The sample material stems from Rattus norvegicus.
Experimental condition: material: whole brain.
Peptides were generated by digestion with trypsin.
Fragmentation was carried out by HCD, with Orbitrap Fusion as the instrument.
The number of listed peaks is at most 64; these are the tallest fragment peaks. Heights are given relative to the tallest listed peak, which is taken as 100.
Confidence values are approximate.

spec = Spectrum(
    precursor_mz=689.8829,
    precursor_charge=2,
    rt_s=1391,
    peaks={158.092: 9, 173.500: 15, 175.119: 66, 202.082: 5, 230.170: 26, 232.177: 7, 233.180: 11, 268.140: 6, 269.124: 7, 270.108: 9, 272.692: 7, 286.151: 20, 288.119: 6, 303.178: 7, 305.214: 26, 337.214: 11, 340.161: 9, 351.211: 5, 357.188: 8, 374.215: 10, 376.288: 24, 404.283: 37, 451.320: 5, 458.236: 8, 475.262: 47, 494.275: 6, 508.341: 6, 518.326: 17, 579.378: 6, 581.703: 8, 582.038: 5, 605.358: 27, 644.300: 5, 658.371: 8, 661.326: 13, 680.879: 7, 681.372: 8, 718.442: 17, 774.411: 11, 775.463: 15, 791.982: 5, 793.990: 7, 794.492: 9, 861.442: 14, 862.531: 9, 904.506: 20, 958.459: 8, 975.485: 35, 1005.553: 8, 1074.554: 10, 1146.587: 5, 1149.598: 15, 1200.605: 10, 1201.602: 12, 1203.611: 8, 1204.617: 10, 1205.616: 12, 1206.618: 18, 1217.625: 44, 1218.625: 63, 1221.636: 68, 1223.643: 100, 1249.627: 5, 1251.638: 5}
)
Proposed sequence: (+304.21)-VNSLGETAQR
Estimated confidence: 99%
PTMs: a TMTpro tag on the N-terminus | Molecular formula: C51[13C]7H100N16[15N]2O20 | Cleavages seen: 9 of 9 | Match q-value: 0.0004 | Neutral mass: 1377.751 Da | Stretches of unproven order: none
Annotation:
158.09	y1-NH3
175.12	y1
202.08	int(NS)
270.11	int(GET-H2O)
286.15	y2-NH3
288.12	int(GET)
303.18	y2
305.21	tag ion
357.19	y3-NH3
374.22	y3
376.29	a1
404.28	b1
458.24	y4-NH3
475.26	y4
518.33	b2
605.36	b3
644.30	y6-NH3
661.33	y6
680.88	parent-H2O 2+
681.37	parent-NH3 2+
718.44	b4
774.41	y7
775.46	b5
861.44	y8
904.51	b6
958.46	y9-NH3
975.49	y9
1005.55	b7